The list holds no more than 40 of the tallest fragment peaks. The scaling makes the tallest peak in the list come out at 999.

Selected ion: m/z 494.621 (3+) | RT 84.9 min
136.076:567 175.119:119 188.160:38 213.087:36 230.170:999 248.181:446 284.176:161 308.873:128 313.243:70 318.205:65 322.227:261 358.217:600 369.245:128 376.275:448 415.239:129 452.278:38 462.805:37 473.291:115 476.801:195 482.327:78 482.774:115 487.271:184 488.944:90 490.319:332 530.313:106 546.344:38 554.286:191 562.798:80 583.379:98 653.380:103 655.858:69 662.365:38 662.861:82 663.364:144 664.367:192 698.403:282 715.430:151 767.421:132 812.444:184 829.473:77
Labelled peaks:
- 230.170: tag ion
- 358.217: b4(2+)
- 136.076: immonium Y
- 376.275: y1
- 490.319: y2
- 698.403: b4-NH3
- 812.444: b5-NH3
- 715.430: b4
- 767.421: y4
- 415.239: b5(2+)
- 473.291: y2-NH3
- 653.380: y3
- 583.379: b3-NH3
- 488.944: prec-NH3(3+)
- 482.327: b2-NH3
- 829.473: b5
Peptide: [TMT6plex]-RLTDNYNK[TMT6plex] - 99%
Mods: a TMT 6/10/11-plex tag on the N-terminus and a TMT 6/10/11-plex tag on K8; Elemental formula: C59[13C]8H110N16[15N]2O19; Bond coverage: 4 of 7; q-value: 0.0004; Protein's organism: Homo sapiens

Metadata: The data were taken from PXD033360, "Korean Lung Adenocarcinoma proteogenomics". The biological source of the sample is Homo sapiens. Recorded for this sample: material: lung tissue; clinical group: never-smoker lung adenocarcinoma without EGFR or ALK alteration; extract: tryptic peptides, high-pH reversed-phase fraction, global proteome; fraction: 5. Digestion enzyme: trypsin. Run on Q Exactive, fragmented with HCD.